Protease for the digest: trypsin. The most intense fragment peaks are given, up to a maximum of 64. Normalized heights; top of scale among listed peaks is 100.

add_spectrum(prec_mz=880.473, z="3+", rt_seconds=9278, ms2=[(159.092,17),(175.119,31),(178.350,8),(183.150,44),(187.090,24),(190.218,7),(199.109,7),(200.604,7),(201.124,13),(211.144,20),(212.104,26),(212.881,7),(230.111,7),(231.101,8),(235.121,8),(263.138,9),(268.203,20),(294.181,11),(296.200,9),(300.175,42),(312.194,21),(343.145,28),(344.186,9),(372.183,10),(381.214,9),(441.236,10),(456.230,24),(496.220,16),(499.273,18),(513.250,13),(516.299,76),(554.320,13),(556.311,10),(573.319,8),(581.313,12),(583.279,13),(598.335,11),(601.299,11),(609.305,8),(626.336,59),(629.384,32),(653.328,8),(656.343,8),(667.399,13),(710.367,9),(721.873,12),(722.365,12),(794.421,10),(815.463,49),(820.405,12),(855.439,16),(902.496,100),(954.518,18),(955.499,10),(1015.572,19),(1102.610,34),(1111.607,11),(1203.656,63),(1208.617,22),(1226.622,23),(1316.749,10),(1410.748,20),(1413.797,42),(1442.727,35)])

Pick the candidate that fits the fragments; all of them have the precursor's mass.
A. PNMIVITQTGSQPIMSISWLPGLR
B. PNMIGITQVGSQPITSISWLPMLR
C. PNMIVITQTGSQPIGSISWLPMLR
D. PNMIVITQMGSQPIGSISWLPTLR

It's B: PNMIGITQVGSQPITSISWLPMLR.

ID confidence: firm, 99%
Annotated peaks:
  159.092 imm(W)
  175.119 y1
  183.150 internal-PI-CO
  201.124 internal-SI
  211.144 internal-PI
  212.104 b2
  294.181 internal-PIT-H2O
  312.194 internal-PIT
  343.145 b3
  456.230 b4
  496.220 b5-NH3
  499.273 y4-NH3
  513.250 b5
  516.299 y4
  609.305 b6-NH3
  626.336 b6
  629.384 y5
  710.367 b7-NH3
  815.463 y6
  855.439 b8
  902.496 y7
  954.518 b9
  1015.572 y8
  1102.610 y9
  1203.656 y10
  1208.617 b12-H2O
  1226.622 b12
  1316.749 y11
  1413.797 y12